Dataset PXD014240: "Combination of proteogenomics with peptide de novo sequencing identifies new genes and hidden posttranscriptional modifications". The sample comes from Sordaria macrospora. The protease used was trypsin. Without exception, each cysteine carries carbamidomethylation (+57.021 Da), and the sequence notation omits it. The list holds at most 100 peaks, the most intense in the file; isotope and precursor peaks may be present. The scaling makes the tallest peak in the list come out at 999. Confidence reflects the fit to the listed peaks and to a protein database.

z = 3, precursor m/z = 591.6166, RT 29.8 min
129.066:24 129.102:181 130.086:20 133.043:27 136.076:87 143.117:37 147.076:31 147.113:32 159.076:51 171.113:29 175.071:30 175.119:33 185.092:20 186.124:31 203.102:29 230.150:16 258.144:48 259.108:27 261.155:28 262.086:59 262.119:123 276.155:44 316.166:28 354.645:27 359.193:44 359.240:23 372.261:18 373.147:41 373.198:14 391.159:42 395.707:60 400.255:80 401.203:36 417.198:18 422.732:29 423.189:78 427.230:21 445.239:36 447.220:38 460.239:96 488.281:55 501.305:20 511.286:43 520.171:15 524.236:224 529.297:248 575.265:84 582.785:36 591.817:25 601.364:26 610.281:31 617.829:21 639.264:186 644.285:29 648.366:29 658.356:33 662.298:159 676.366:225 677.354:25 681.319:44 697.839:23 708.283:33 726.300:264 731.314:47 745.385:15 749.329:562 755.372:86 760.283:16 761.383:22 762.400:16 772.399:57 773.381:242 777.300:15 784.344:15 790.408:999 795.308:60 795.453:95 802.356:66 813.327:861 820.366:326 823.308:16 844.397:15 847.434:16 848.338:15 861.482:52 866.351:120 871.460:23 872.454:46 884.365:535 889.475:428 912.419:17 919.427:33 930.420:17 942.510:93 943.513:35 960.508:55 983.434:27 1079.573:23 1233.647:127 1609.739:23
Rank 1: KTGIEFNVASSDTM(+15.99)EK
Match confidence: 99%
Theoretical neutral mass: 1771.8298 Da
Mass error: -1.0 ppm
Cleavages seen: 13 of 15
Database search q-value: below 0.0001
Protein: Methyltransferase (SMACR_09737, A0A8S8ZEK7)
Explained peaks: y1-H2O+ = 129.102 | y1-NH3+ = 130.086 | internal GI-CO = 143.117 | internal SS-CO = 147.076 | y1+ = 147.113 | internal TG = 159.076 | internal GI = 171.113 | internal SS = 175.071 | b2+ = 230.150 | y2-H2O+ = 258.144 | internal FN = 262.119 | y2+ = 276.155 | y6-H2O++ = 354.645 | y3-CH4SO+ = 359.193 | a4+ = 372.261 | internal EFN-H2O = 373.147 | internal EFN = 391.159 | b7++ = 395.707 | b4+ = 400.255 | internal TGIE = 401.203 | y3+ = 423.189 | b8++ = 445.239 | internal GIEF = 447.220 | y4-CH4SO+ = 460.239 | a5+ = 501.305 | b5-H2O+ = 511.286 | y4+ = 524.236 | b5+ = 529.297 | y5-CH4SO+ = 575.265 | y5+ = 639.264 | a6+ = 648.366 | b6-H2O+ = 658.356 | y6-CH4SO+ = 662.298 | b6+ = 676.366 | y6-H2O+ = 708.283 | y6+ = 726.300 | y7-CH4SO+ = 749.329 | b7-H2O+ = 772.399 | b7-NH3+ = 773.381 | b7+ = 790.408 | y7+ = 813.327 | y8-CH4SO+ = 820.366 | a8+ = 861.482 | y8-H2O+ = 866.351 | b8-H2O+ = 871.460 | b8-NH3+ = 872.454 | y8+ = 884.365 | b8+ = 889.475 | b9-H2O+ = 942.510 | b9-H2O+ isotope = 943.513 | b9+ = 960.508 | y9+ = 983.434